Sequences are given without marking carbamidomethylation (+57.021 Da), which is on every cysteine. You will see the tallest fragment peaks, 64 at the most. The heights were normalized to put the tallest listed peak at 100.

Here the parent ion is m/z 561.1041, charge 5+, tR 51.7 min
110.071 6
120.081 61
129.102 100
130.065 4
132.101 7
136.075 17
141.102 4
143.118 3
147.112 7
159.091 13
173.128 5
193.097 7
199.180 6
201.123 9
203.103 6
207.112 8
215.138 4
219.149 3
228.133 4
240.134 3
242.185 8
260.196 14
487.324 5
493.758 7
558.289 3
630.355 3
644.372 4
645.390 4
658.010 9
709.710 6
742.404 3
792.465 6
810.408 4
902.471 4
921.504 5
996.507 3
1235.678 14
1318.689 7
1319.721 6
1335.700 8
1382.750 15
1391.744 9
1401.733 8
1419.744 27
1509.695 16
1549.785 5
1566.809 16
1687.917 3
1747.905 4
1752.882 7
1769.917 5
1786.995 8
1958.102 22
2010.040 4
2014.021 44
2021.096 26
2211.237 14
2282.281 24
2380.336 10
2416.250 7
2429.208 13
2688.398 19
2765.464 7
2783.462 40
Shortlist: {"IKKIADEKYNDTFWKEFGTNIKL": "confident, 99%"}
Calculated monoisotopic mass: 2800.4800 Da | Precursor error: +1.5 ppm | Bond coverage: 13 of 22 | Protein: Endoplasmin (Hsp90b1, P08113) | Position in protein: 472-494 | Taxon: Mus musculus | Precursor neutral mass: 2800.484 Da | Order not fixed by the main ion series: K3-D11, G18-T19
Fragment matches:
* 120.081 = imm(F)
* 1419.744 = b12
* 2688.398 = y22
* 136.075 = imm(Y)
* 1566.809 = b13
* 1382.750 = y11
* 260.196 = y2
* 1235.678 = y10
* 159.091 = imm(W)
* 2429.208 = b20
* 1391.744 = a12
* 242.185 = b2
* 1401.733 = b12-H2O
* 1335.700 = b22++
* 1318.689 = b11
* 132.101 = y1
* 1752.882 = b14
* 792.465 = y7
* 1549.785 = b13-NH3
* 487.324 = y4
* 921.504 = y8
* 810.408 = b20+++
* 2010.040 = b16
* 645.390 = y6
* 742.404 = y12++
* 996.507 = b16-H2O++

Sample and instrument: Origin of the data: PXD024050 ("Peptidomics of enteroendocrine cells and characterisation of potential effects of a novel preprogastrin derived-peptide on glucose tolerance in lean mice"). Sample from Mus musculus. These peptides were analyzed without prior protease digestion. Source instrument: Q Exactive.